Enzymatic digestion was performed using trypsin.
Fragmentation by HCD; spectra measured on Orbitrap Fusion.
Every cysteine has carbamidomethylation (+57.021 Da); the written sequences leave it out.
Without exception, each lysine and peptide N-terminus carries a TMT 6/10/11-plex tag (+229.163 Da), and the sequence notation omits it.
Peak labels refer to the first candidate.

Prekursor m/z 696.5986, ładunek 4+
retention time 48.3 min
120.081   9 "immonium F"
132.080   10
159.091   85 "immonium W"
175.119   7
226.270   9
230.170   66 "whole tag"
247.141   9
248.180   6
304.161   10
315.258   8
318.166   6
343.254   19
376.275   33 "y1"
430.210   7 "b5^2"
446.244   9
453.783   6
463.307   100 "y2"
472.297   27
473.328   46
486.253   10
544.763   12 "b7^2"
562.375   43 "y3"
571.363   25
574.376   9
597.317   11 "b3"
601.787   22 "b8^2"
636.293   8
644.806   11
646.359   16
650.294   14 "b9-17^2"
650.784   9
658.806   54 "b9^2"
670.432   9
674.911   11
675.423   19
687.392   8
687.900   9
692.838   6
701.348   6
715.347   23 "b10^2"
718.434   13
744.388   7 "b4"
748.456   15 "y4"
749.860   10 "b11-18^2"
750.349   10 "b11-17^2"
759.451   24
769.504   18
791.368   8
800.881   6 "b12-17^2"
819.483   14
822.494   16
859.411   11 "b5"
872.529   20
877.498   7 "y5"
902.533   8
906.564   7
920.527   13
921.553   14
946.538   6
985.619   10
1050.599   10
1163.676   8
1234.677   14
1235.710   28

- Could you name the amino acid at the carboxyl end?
  Residue: lysine (K).

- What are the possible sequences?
  ETHFDTQNNISTMSAEWVSK
Assignment confidence: almost certain

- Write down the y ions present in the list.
  y1, y2, y3, y4 and y5.

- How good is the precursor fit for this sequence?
  Calculated m/z: 696.5982; error: +0.5 ppm.

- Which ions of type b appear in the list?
  b3, b4, b5, b7, b8, b9 and b10.

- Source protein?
  ATP-dependent DNA/RNA helicase DHX36 (DHX36, Q9H2U1), residues 574 to 593.